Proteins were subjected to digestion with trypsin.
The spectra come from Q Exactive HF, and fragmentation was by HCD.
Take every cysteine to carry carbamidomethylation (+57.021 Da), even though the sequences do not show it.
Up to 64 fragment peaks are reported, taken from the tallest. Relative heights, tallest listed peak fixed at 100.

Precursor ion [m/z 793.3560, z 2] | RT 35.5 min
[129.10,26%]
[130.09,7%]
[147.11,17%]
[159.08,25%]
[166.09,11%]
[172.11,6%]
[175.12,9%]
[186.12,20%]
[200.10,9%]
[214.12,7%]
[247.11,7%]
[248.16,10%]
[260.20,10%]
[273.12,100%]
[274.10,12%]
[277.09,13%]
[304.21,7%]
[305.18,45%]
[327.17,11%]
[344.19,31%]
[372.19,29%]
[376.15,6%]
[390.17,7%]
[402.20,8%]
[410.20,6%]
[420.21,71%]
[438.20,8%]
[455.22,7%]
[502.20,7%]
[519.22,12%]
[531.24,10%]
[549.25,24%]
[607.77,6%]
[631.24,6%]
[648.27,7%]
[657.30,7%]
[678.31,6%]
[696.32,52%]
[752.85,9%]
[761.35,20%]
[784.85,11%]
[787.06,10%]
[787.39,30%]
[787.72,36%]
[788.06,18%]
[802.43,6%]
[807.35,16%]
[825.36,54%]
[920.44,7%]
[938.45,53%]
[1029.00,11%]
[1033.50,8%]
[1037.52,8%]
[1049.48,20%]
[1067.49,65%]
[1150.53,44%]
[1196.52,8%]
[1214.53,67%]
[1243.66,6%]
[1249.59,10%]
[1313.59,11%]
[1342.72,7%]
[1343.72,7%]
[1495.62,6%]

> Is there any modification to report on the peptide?
Yes, specifically oxidation on M5 and deamidation on N11.

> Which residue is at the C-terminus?
Lysine (K).

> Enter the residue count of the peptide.
Residues: 14.

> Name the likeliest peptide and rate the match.
TGNVM(+15.99)ELEFEN(+0.98)GTK, 99%

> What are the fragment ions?
y(1)-H2O	129.10
y(1)-NH3	130.09
y(1)	147.11
b(2)	159.08
internal-NV-CO	186.12
internal-NV	214.12
internal-VM(+15.99)	247.11
y(2)	248.16
b(3)	273.12
internal-N(+0.98)GT	274.10
internal-M(+15.99)E	277.09
y(3)	305.18
a(4)	344.19
b(4)	372.19
internal-VM(+15.99)E	376.15
internal-M(+15.99)EL	390.17
y(4)-H2O	402.20
y(4)	420.21
b(5)-CH4SO	455.22
b(5)-NH3	502.20
b(5)	519.22
y(5)-H2O	531.24
y(5)	549.25
y(10)^2	607.77
b(6)-NH3	631.24
b(6)	648.27
y(11)^2	657.30
y(6)-H2O	678.31
y(6)	696.32
b(7)	761.35
p-NH3^2	784.85
y(7)-H2O	807.35
y(7)	825.36
y(8)-H2O	920.44
y(8)	938.45
y(9)-H2O	1049.48
y(9)	1067.49
y(10)-CH4SO	1150.53
y(10)-H2O	1196.52
y(10)	1214.53
y(11)-CH4SO	1249.59
y(11)	1313.59